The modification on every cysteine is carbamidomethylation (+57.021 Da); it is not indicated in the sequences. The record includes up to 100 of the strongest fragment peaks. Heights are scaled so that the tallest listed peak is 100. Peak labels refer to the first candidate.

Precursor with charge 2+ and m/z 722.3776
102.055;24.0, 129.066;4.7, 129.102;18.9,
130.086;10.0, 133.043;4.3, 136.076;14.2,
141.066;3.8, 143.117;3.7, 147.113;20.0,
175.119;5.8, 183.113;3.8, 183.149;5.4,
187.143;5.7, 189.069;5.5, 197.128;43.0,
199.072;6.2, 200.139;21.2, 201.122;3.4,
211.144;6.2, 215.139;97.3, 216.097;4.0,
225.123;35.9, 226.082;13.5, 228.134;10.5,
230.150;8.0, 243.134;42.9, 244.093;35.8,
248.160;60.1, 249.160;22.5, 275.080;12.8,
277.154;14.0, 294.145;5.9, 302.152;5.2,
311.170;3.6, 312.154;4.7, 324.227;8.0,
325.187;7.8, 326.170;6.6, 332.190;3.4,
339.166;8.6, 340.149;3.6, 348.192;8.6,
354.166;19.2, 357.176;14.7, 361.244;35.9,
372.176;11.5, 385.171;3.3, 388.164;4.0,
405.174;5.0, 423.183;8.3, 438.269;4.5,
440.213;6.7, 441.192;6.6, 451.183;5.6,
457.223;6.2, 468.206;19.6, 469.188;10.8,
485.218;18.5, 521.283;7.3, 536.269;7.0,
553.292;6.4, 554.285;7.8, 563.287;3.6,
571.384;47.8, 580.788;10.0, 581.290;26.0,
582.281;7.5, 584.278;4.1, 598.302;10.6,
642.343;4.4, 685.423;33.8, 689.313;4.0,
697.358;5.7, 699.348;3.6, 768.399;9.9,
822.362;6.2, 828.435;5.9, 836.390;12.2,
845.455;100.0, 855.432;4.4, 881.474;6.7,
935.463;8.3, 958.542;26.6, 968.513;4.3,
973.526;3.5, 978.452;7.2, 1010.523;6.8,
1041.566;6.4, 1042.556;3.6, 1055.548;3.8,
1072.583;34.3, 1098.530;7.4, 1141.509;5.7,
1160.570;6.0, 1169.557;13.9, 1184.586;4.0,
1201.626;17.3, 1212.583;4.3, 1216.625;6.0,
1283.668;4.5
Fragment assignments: a1 = 102.055, y1-H2O = 129.102, y1-NH3 = 130.086, C(cam) immonium = 133.043, y1 = 147.113, internal PI-CO = 183.149, internal NI-CO = 200.139, internal PI = 211.144, a2 = 215.139, internal EN-CO = 216.097, b2-H2O = 225.123, internal EN-H2O = 226.082, internal NI = 228.134, y2-H2O = 230.150, b2 = 243.134, internal EN = 244.093, y2 = 248.160, internal CN = 275.080, internal PII = 324.227, internal NPI = 325.187, internal LEN-H2O = 339.166, b3-H2O = 354.166, internal LEN = 357.176, y3 = 361.244, b3 = 372.176, internal NIC = 388.164, internal NPII = 438.269, b4-H2O = 468.206, b4-NH3 = 469.188, internal ICNP = 485.218, y5 = 571.384, b5-H2O = 581.290, b5-NH3 = 582.281, y6 = 685.423, y7-NH3 = 828.435, y7 = 845.455, y8 = 958.542, y9-NH3 = 1055.548, y9 = 1072.583, y10 = 1201.626
Interpretation: ELENICNPIITK - very high
Calculated mass: 1442.7439 Da
Precursor error: -2.3 ppm
Bond coverage: 9 of 11
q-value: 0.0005
Protein: Heat shock 70 kDa protein cognate 4 (PSYICH_LOCUS11085, A0A9P0D3D0)
Position in protein: 599-610
Likely interfering peptide: YLAYVFQEQER, charge 2, m/z 723.35; its peaks: y1 = 175.119, b2 = 277.154, b3 = 348.192, y6 = 836.390, y7 = 935.463, y9 = 1169.557

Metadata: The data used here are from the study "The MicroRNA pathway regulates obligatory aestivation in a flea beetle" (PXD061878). Taxon: Psylliodes chrysocephalus. Recorded for this sample: material: whole body, adult females (pool of 4). Protein cleavage by trypsin. The instrument in this experiment was Q Exactive; ions were fragmented by HCD.